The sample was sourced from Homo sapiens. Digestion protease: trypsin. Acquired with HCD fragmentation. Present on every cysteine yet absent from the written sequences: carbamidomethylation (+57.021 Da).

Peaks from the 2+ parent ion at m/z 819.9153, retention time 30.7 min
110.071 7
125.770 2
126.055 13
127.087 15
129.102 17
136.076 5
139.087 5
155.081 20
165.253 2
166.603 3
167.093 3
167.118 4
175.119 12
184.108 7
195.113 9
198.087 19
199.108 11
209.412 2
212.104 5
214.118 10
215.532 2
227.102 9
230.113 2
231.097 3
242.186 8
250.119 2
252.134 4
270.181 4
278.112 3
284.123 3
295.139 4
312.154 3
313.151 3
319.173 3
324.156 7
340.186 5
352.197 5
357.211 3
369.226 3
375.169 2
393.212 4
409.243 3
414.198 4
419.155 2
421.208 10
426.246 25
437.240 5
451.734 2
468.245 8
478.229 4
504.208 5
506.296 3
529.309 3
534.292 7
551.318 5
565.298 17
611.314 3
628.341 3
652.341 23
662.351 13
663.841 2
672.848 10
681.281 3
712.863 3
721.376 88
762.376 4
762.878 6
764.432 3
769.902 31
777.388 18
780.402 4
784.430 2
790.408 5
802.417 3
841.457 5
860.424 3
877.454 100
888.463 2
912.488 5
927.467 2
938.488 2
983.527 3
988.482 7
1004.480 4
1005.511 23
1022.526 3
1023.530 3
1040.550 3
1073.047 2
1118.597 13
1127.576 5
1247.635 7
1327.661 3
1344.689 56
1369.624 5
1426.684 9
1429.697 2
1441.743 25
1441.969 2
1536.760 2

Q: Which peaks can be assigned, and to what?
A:
y1	175.119
y3	369.226
y4	426.246
y6	652.341
y7	780.402
y8	877.454
y9	1005.511
y10	1118.597
y11	1247.635
y12	1344.689
y12^2+	672.848
y13	1441.743
y13^2+	721.376
y14^2+	769.902
b2	198.087
b3	295.139
b7	762.376
y3-NH3	352.197
y8-NH3	860.424
y9-NH3	988.482
y12-NH3	1327.661
y12-H2O^2+	663.841
y13-NH3^2+	712.863
internal GP-CO	127.087
internal GP	155.081
internal PP-CO	167.118
internal PP	195.113
internal PE-CO	199.108
internal PE	227.102
internal GPP	252.134
internal PEG	284.123
internal PPE	324.156
internal PEL	340.186
internal PPPE	421.208
internal PPEL	437.240
internal PELQ	468.245
internal PEGPP	478.229
internal PPPEL	534.292
internal PPELQ	565.298
internal PPPELQ	662.351

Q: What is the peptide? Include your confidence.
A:
* [Carbamyl]-GPPPELQPQPEGPPR (confidence 0.99)

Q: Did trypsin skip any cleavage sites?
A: None.

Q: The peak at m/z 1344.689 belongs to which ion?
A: The annotation at m/z 1344.689 is y12, which stands for the last 12 residues (PELQPQPEGPPR), charge 1+.

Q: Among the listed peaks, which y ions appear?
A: y1, y3, y4, y6, y7, y8, y9, y10, y11, y12, y13 and y14.

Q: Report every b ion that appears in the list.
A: b2, b3 and b7.